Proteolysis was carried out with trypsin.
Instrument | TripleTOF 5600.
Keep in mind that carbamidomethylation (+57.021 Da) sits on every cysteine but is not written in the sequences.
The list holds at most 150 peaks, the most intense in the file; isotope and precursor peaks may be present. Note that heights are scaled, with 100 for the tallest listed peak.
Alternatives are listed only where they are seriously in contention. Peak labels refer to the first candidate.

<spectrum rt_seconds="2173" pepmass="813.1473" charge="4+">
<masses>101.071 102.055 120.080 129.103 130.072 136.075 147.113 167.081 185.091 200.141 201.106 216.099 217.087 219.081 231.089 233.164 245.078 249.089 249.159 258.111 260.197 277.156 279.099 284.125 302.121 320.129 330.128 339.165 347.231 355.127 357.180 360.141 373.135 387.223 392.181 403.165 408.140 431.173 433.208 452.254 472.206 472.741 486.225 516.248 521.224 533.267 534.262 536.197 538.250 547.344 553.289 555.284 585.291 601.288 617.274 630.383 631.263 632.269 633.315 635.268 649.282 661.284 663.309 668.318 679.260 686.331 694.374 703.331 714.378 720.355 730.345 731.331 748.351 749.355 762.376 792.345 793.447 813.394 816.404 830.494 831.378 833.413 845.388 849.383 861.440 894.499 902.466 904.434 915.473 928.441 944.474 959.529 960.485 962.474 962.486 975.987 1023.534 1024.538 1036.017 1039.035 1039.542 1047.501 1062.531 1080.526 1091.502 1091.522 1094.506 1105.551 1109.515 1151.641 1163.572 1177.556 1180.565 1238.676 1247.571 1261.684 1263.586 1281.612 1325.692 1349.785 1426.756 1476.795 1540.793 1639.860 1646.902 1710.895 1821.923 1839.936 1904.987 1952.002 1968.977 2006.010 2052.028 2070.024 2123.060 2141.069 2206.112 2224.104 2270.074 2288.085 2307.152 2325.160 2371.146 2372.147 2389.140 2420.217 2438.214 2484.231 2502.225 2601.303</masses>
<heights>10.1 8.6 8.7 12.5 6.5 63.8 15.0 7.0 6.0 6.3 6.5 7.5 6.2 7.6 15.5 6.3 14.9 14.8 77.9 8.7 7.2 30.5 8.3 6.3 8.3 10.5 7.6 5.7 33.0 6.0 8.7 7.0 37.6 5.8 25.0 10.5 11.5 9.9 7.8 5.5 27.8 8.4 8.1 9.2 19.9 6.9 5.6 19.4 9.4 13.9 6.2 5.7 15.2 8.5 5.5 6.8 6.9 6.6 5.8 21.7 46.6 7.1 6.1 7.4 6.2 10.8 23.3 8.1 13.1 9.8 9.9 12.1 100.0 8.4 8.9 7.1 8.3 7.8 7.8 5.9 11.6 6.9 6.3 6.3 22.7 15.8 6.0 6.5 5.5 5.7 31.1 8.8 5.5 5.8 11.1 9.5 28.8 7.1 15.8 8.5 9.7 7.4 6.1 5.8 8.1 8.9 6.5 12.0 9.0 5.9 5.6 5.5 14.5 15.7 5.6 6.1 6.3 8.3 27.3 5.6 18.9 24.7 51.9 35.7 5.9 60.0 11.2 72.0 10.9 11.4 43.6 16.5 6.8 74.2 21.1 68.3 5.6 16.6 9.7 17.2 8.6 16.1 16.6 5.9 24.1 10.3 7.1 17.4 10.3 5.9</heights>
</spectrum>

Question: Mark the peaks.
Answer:
  147.113 y1
  260.197 y2
  347.231 y3
  547.344 y5
  694.374 y6
  793.447 y7
  894.499 y8
  1023.534 y9
  1151.641 y10
  1238.676 y11
  1325.692 y12
  1426.756 y13
  1540.793 y14
  1639.860 y15
  1710.895 y16
  1839.936 y17
  1968.977 y18
  2070.024 y19
  2141.069 y20
  2288.085 y21
  2389.140 y22
  2502.225 y23
  2601.303 y24
  277.156 b2
  392.181 b3
  521.224 b4
  649.282 b5
  748.351 b6
  861.440 b7
  962.486 b8
  1109.515 b9
  1180.565 b10
  1281.612 b11
  129.103 y1-H2O
  630.383 y6-CH4SO
  830.494 y8-CH4SO
  1476.795 y14-CH4SO
  762.376 y14-NH3²⁺
  1646.902 y16-CH4SO
  1821.923 y17-H2O
  1904.987 y18-CH4SO
  975.987 y18-H2O²⁺
  2052.028 y19-H2O
  2123.060 y20-H2O
  1062.531 y20-NH3²⁺
  2224.104 y21-CH4SO
  2270.074 y21-H2O
  2325.160 y22-CH4SO
  2371.146 y22-H2O
  2484.231 y23-H2O
  631.263 b5-H2O
  730.345 b6-H2O
  731.331 b6-NH3
  944.474 b8-H2O
  1091.502 b9-H2O
  1263.586 b11-H2O
  249.159 a2
  720.355 a6
  216.099 int NT
  219.081 int M(+15.99)A
  245.078 int DE
  249.089 int TM(+15.99)
  258.111 int EQ
  279.099 int YD
  320.129 int TM(+15.99)A
  330.128 int EEA
  339.165 int EQV-H2O
  355.127 int DEQ-H2O
  357.180 int EQV
  360.141 int TEE
  373.135 int DEQ
  408.140 int YDE
  433.208 int LTM(+15.99)A
  472.206 int DEQV
  536.197 int YDEQ
  101.071 immonium Q
  102.055 immonium E
  136.075 immonium Y
  749.355 b6 13C
  1024.538 y9 13C
  2372.147 y22-H2O 13C

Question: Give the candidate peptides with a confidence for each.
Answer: IYDEQVLTM(+15.99)ATEEAVNTSSKETVM(+15.99)TVSLK (very strong, 99%)

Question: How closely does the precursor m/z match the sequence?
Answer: Using the theoretical m/z of 813.1493, one obtains an error of -2.4 ppm.